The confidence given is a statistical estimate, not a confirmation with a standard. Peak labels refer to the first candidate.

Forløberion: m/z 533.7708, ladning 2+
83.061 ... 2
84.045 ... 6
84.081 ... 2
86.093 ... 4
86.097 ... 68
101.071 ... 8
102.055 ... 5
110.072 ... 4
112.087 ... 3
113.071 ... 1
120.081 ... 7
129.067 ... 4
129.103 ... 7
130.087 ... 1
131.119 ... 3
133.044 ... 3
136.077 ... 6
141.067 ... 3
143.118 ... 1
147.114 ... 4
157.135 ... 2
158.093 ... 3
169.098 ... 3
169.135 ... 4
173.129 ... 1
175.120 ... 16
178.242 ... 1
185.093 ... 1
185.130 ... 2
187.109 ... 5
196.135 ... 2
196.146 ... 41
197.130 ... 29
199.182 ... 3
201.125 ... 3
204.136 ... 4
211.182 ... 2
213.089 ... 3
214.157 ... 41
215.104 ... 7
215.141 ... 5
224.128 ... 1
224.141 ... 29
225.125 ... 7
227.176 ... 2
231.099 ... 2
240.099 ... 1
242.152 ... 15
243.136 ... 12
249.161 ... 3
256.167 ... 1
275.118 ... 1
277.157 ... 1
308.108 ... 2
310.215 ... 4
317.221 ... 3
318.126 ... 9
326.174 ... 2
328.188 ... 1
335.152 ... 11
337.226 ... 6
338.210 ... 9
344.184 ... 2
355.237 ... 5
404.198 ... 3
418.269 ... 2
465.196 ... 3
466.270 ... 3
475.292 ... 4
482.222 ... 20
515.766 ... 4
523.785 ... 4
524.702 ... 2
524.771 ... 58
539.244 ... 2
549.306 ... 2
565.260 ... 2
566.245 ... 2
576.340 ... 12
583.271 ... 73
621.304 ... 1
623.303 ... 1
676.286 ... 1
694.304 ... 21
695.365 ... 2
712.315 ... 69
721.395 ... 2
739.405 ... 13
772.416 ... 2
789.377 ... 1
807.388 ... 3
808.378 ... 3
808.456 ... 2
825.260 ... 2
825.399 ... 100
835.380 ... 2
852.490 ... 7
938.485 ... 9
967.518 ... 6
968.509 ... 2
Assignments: 175.120 (y1), 335.152 (y2), 482.222 (y3), 583.271 (y4), 712.315 (y5), 825.399 (y6), 938.485 (y7), 242.152 (b2), 355.237 (b3), 158.093 (y1-NH3), 318.126 (y2-NH3), 465.196 (y3-NH3), 565.260 (y4-H2O), 566.245 (y4-NH3), 694.304 (y5-H2O), 807.388 (y6-H2O), 808.378 (y6-NH3), 404.198 (y6-H2O 2+), 224.141 (b2-H2O), 225.125 (b2-NH3), 337.226 (b3-H2O), 338.210 (b3-NH3), 466.270 (b4-H2O), 101.071 (a1), 214.157 (a2), 524.771 (precursor-H2O 2+), 199.182 (internal LL-CO), 213.089 (internal ET-H2O), 215.141 (internal LE-CO), 227.176 (internal LL), 231.099 (internal ET), 243.136 (internal LE), 308.108 (internal FC[Carbamidomethyl]), 326.174 (internal LET-H2O), 344.184 (internal LET), 84.045 (Imm-E-H2O), 86.097 (Imm-L/I), 102.055 (Imm-E), 112.087 (Imm-R-NH3), 120.081 (Imm-F), 133.044 (Imm-C(cam))
Potential peptides:
- QLLETFC[Carbamidomethyl]R, probability 0.99
Formula: C46H75N13O14S | Monoisotopic mass: 1065.5277 Da | Precursor error: -0.6 ppm | Matched intensity: 73% | Backbone bonds with an ion: 7 of 7 | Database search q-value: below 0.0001 | Protein match: Glutamine--fructose-6-phosphate aminotransferase [isomerizing] (glmS, A0A1P8JKJ2) | Protein positions: 319-326 | Stretches of unproven order: none
Apparently also in the isolation window: VDIYTGTLGK/2 at m/z 533.79, with 147.114 (y1), 204.136 (y2), 215.104 (b2), 317.221 (y3), 328.188 (b3), 418.269 (y4), 475.292 (y5), 576.340 (y6), 739.405 (y7), 852.490 (y8), 967.518 (y9)

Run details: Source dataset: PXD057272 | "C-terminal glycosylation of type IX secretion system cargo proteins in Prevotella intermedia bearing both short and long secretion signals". The sample was prepared from Prevotella intermedia ATCC 25611 = DSM 20706. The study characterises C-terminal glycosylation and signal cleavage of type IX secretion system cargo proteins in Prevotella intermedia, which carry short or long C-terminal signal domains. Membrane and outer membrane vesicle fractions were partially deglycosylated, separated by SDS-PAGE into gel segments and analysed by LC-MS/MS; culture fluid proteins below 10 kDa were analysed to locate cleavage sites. Experimental condition: strain: ATCC 25611; medium: brain-heart infusion and tryptic soy broth with hemin, vitamin K and cysteine; time: 24 h growth. Cleaved with trypsin. These spectra were measured on Orbitrap Fusion Lumos.